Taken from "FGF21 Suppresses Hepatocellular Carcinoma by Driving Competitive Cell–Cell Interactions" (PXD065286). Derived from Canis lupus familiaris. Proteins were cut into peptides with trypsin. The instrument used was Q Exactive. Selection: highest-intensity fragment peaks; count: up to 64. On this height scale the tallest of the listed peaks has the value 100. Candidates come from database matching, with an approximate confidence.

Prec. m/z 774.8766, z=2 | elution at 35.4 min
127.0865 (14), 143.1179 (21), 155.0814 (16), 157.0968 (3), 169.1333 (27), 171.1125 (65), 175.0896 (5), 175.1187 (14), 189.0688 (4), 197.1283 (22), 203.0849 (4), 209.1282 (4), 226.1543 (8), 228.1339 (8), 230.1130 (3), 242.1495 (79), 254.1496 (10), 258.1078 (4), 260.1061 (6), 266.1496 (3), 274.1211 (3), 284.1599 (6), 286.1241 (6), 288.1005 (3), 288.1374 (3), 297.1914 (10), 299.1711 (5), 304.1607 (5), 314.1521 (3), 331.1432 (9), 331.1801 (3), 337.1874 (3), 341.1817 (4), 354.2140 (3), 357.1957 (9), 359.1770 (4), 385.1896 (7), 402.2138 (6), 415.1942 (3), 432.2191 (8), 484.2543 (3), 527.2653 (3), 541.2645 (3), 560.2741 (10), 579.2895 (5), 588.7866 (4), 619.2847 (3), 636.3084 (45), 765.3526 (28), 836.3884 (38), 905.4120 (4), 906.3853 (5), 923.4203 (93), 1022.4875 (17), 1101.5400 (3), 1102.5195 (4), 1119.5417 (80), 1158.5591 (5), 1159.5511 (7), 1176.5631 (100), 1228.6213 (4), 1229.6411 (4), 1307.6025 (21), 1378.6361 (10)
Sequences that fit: {"VAAMGPVSAEGFQER": "99%"}
Molecular formula: C66H105N19O22S; Theoretical neutral mass: 1547.7402 Da; Mass error: -1.0 ppm; Bond coverage: 13 of 14; Protein match: Cytoplasmic 60S subunit biogenesis factor ZNF622 (ZNF622, A0A8P0THT0); Position in protein: 36-50; Species: Canis lupus; Residues the ladder does not order: V1-A2
Explained peaks:
* 127.0865 = GP-CO internal
* 143.1179 = a2
* 155.0814 = GP internal
* 169.1333 = PV-CO internal
* 171.1125 = b2
* 175.0896 = AM-CO internal
* 175.1187 = y1
* 189.0688 = MG internal
* 197.1283 = PV internal
* 203.0849 = AM internal
* 230.1130 = QE-CO internal
* 242.1495 = b3
* 254.1496 = GPV internal
* 258.1078 = QE internal
* 260.1061 = AMG internal
* 266.1496 = PVS-H2O internal
* 274.1211 = AAM internal
* 284.1599 = PVS internal
* 286.1241 = MGP internal
* 304.1607 = y2
* 331.1432 = AAMG internal
* 341.1817 = GPVS internal
* 385.1896 = MGPV internal
* 415.1942 = y3-NH3
* 432.2191 = y3
* 527.2653 = b6
* 541.2645 = PVSAEG internal
* 560.2741 = y10++
* 579.2895 = y4
* 588.7866 = y11++
* 619.2847 = y5-NH3
* 636.3084 = y5
* 765.3526 = y6
* 836.3884 = y7
* 905.4120 = y8-H2O
* 906.3853 = y8-NH3
* 923.4203 = y8
* 1022.4875 = y9
* 1101.5400 = y10-H2O
* 1102.5195 = y10-NH3
* 1119.5417 = y10
* 1158.5591 = y11-H2O
* 1176.5631 = y11
* 1307.6025 = y12
* 1378.6361 = y13